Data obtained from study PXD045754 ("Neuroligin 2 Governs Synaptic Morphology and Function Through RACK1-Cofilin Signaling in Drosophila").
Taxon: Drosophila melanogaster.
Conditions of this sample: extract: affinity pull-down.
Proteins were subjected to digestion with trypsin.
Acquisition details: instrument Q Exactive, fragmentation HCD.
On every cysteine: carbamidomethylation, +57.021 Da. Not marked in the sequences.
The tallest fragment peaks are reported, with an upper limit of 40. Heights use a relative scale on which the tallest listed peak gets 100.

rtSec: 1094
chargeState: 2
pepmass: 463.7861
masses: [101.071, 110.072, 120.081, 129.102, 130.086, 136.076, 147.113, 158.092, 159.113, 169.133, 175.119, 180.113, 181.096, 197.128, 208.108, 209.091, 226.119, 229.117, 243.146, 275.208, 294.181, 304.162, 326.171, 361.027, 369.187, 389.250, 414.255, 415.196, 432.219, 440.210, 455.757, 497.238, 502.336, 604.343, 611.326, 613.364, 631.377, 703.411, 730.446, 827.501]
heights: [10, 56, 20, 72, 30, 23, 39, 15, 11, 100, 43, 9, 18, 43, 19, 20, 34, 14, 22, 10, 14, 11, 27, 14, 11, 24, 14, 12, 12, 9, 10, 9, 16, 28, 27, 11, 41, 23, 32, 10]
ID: VPVEINKK - 99%
Modified residues: none; Calculated monoisotopic mass: 925.5597 Da; Error: -2.2 ppm; Explained intensity: 49%; Protein: Chaperonin containing TCP1 subunit 6 (CCT6, Q9VXQ5); Organism: Drosophila melanogaster; Measured neutral mass: 925.558 Da; Residues the ladder does not order: none
Annotated peaks:
y1: 147.113
y2: 275.208
y3: 389.250
y4: 502.336
y5: 631.377
y6: 730.446
y7: 827.501
y7^2: 414.255
b2: 197.128
y1-H2O: 129.102
y1-NH3: 130.086
y5-H2O: 613.364
a2: 169.133
int(PVE): 326.171